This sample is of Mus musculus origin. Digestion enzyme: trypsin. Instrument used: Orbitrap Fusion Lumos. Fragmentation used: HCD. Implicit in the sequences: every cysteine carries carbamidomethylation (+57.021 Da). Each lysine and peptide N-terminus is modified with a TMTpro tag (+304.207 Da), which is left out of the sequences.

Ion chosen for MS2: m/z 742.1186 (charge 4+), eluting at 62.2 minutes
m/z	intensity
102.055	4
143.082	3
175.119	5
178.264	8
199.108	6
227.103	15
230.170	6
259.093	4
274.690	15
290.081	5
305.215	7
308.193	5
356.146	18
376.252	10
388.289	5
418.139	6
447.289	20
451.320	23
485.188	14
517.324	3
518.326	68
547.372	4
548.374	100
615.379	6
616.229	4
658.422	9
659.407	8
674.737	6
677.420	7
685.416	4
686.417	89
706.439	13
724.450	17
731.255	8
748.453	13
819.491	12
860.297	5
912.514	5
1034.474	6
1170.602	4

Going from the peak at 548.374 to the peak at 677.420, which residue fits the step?
The residue mass of glutamate (E) is 129.043, which matches the gap of 129.046.

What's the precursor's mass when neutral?
A neutral mass of 2964.445 Da follows from (m/z − 1.00728) × 4.

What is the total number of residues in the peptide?
Residues: 22.

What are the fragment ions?
m/z 548.37: y2
m/z 686.42: b5
m/z 518.33: b3
m/z 451.32: y1
m/z 447.29: b2
m/z 356.15: internal PEE
m/z 274.69: y2++
m/z 227.10: internal PE
m/z 485.19: internal PEEE
m/z 748.45: y4
m/z 819.49: y5
m/z 376.25: b1
m/z 658.42: a5
m/z 659.41: y3-H2O
m/z 731.26: internal PEEEMD
m/z 677.42: y3
m/z 305.22: tag ion
m/z 199.11: internal PE-CO
m/z 418.14: internal CEQ
m/z 615.38: b4
m/z 290.08: internal EC
m/z 912.51: b7
m/z 616.23: internal PEEEM
m/z 259.09: internal EE
m/z 1170.60: b9
m/z 102.06: E immonium
m/z 143.08: internal AA

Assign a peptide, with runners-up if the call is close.
AAAPAPEEEMDECEQALAAEPK [0.99]